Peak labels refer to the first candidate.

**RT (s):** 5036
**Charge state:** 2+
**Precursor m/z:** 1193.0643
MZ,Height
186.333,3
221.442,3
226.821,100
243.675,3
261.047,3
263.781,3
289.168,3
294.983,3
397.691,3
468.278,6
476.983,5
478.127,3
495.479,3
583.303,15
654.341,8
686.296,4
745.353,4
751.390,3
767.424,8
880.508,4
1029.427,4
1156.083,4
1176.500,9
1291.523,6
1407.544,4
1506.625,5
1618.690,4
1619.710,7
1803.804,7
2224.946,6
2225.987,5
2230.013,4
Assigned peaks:
* 1029.427 = y8
* 1176.500 = y9 +F
* 1291.523 = y10 +D
* 1618.690 = y13 +LVD
* 468.278 = b1 +[TMTpro]-Y
* 583.303 = b2 +D
* 654.341 = b3 +A
* 767.424 = b4 +I
* 880.508 = b5 +L
Ranked matches:
* [TMTpro]-YDAILVDDFSQEEYMSR [0.99]
PTMs: a TMTpro tag on the N-terminus | Theoretical neutral mass: 2384.1167 Da | Explained intensity: 25% | Protein match: Acyl-coenzyme A dehydrogenase (Bd2174, Q6ML47) | Residues: 798-814 | Protein's organism: Bdellovibrio bacteriovorus | Residues the ladder does not order: V6-D7, S10-R17

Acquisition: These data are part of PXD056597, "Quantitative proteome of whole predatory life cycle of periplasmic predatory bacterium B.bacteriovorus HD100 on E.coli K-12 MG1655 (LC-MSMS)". Source organism: Bdellovibrio bacteriovorus HD100. Conditions of this sample: strain: HD100 and K-12 MG1655; material: cell pellet; genotype: wild type; medium: Ca/HEPES buffer. The proteins had been digested by trypsin. The measurements were made on Orbitrap Fusion Lumos.